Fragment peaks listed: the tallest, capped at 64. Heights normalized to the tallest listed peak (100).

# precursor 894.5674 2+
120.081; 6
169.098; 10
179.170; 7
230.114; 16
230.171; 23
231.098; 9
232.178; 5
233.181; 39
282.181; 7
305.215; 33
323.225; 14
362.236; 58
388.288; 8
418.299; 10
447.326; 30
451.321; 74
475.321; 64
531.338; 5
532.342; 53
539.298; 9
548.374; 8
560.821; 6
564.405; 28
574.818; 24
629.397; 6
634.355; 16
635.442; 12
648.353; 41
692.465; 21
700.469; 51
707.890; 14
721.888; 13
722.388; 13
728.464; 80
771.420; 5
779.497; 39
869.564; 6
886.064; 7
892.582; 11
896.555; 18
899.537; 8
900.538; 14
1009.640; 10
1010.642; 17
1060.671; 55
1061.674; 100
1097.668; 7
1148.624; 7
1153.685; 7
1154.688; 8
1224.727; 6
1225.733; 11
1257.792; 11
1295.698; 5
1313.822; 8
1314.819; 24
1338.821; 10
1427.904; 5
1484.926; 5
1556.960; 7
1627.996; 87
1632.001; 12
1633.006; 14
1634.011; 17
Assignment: (+304.21)-GIGPVPAISGALK(+304.21) [99%]
PTMs: a TMTpro tag on the N-terminus and a TMTpro tag on K13
Calculated monoisotopic mass: 1787.1166 Da
Mass error: +2.0 ppm
Bond coverage: 11 of 12
From protein: 3-ketoacyl-CoA thiolase, mitochondrial (ACAA2, P42765)
Location: 293-305
Protein's organism: Homo sapiens
Observed mass: 1787.120 Da
Termini: one end was not made by the enzyme
Ion assignments: b5 = 728.464; y1 = 451.321; b2 = 475.321; b1 = 362.236; y8 = 1060.671; b3 = 532.342; a5 = 700.469; y5 = 779.497; cleaved tag = 305.215; a2 = 447.326; y2 = 564.405; y4 = 692.465; b7 = 896.555; y3 = 635.442; y6 = 892.582; b8 = 1009.640; PA internal = 169.098; y11 = 1313.822; b10 13C = 1154.688; PAI internal = 282.181; b10 = 1153.685; b4 = 629.397; b11 = 1224.727

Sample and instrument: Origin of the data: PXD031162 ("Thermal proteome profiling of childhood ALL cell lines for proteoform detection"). Organism of origin: Homo sapiens. Conditions of this sample: material: cells; health: childhood B cell precursor acute lymphoblastic leukemia; extract: soluble protein after heat treatment; fraction: 56. The enzyme used for digestion was trypsin. Instrument used: Q Exactive HF. Fragmentation used: HCD.